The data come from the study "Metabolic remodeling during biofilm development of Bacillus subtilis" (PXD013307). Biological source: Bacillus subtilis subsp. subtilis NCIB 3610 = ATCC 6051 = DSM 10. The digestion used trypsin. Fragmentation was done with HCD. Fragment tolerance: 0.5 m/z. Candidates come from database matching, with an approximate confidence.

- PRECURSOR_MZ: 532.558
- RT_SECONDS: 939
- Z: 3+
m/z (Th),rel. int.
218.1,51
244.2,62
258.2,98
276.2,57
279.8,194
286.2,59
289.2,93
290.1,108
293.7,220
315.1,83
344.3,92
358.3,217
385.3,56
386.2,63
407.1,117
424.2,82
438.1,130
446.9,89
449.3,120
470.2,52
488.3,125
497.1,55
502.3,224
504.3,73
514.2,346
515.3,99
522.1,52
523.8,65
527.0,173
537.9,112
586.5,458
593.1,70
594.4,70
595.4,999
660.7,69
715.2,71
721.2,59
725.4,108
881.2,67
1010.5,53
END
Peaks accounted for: 276.2 = y2; 407.1 = y3; 522.1 = y4; 721.2 = y6; 881.2 = y7; 1010.5 = y8; 286.2 = b2; 449.3 = b3; 293.7 = b4++; 715.2 = b5; 358.3 = b5++; 438.1 = b6++; 502.3 = b7++; 537.9 = b8++; 595.4 = b9++; 660.7 = b10++; 725.4 = b11++; 504.3 = y4-H2O; 258.2 = a2 or y2-H2O; 586.5 = b4 or b9-H2O++; 527.0 = prec-H2O+++
Sequence: REYHEC(+57.02)QADMEK (confidence 0.99)
Modified residues: carbamidomethylation on C6
Monoisotopic mass: 1594.6504 Da
Matched intensity: 66%
Bonds covered: 10 of 11
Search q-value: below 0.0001
Protein: Phage shock protein A homolog (ydjF, P54617)
Precursor neutral mass: 1594.652 Da
Order not shown by the fragments: R1-E2